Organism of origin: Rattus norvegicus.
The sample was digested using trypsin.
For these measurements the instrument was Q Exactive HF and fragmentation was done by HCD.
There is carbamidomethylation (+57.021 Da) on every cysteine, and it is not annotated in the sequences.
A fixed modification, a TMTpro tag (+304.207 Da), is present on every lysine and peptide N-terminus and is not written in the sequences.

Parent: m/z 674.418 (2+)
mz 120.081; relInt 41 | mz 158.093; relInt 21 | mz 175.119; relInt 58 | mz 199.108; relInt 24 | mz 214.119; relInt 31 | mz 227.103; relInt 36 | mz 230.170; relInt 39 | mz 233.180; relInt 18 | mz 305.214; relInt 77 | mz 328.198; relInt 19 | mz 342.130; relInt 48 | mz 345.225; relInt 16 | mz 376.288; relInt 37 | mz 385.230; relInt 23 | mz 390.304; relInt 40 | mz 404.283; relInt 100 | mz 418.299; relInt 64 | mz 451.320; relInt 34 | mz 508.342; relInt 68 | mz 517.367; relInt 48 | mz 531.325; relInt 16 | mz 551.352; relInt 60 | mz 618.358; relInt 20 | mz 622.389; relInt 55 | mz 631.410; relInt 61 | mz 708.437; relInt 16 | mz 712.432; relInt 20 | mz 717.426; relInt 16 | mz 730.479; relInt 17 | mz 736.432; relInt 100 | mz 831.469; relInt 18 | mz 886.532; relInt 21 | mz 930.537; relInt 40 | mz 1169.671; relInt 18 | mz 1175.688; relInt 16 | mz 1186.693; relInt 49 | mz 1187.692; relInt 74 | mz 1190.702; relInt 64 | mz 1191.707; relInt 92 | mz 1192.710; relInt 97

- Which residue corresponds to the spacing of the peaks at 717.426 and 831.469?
  The gap amounts to 114.043; the matching residue is asparagine (N) at residue mass 114.043.

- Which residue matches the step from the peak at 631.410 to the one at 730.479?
  The gap is 99.069, which matches valine (V), residue mass 99.068.

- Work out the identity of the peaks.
  175.119  y1+ +R
345.225  y3+ +LG
531.325  y5+ +SV
618.358  y6+ +S
717.426  y7+ +V
831.469  y8+ +N
930.537  y9+ +V
418.299  b1+ +I
517.367  b2+ +V
631.410  b3+ +N
730.479  b4+ +V
158.093  y1-NH3+
328.198  y3-NH3+
886.532  b6-H2O+
390.304  a1+
305.214  whole tag

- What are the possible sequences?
  1. IVNVSSVLGR - 99%

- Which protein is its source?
  17-beta-hydroxysteroid dehydrogenase type 6 (Hsd17b6, O54753), residues 159 to 168 (other genes whose proteins hold it: 2).

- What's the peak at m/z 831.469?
  Identity of m/z 831.469: y8+ - the last 8 residues (NVSSVLGR), charge 1+.

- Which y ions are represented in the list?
  y1, y3, y5, y6, y7, y8 and y9.